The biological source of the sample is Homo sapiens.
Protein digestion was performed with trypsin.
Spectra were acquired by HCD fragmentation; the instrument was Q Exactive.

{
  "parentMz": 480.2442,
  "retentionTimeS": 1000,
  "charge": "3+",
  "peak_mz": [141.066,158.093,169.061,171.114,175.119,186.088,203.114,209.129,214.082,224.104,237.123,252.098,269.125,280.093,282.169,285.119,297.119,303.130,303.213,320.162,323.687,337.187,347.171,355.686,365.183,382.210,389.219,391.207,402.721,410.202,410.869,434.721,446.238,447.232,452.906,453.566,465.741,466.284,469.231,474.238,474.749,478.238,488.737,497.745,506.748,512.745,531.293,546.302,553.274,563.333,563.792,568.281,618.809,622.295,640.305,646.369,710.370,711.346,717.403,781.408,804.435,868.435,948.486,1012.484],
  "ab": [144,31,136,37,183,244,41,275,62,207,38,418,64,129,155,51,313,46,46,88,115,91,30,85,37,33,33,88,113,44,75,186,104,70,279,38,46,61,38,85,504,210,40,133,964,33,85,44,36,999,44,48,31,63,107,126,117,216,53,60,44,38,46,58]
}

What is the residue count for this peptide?
12 residues long.

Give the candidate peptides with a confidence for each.
  (cam)-QQIGSSAM(ox)PYKR (prob. 0.85)

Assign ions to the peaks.
- 175.119: y1+
- 303.213: y2+
- 466.284: y3+
- 563.333: y4+
- 282.169: y4++
- 710.370: y5+
- 355.686: y5++
- 781.408: y6+
- 391.207: y6++
- 868.435: y7+
- 434.721: y7++
- 478.238: y8++
- 1012.484: y9+
- 506.748: y9++
- 186.088: b1+
- 546.302: y4-NH3+
- 646.369: y5-CH4SO+
- 323.687: y5-CH4SO++
- 347.171: y5-NH3++
- 717.403: y6-CH4SO+
- 804.435: y7-CH4SO+
- 402.721: y7-CH4SO++
- 446.238: y8-CH4SO++
- 469.231: y8-H2O++
- 948.486: y9-CH4SO+
- 474.749: y9-CH4SO++
- 497.745: y9-H2O++
- 618.809: y11-NH3++
- 297.119: b2-NH3+
- 410.202: b3-NH3+
- 553.274: b5-H2O+
- 640.305: b6-H2O+
- 711.346: b7-H2O+
- 158.093: a1+
- 474.238: precursor-H2O+++
- 171.114: internal-IG
- 303.130: internal-GSSA
- 389.219: internal-PYK

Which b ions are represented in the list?
b1.

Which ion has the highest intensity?
m/z 563.333 is identified as y4+, representing the last 4 residues (PYKR), charge 1+.

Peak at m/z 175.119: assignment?
It is y1+ at m/z 175.119: the last residue (R), charge 1+.

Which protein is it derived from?
Adenylosuccinate lyase (ADSL, P30566), residues 285 to 296.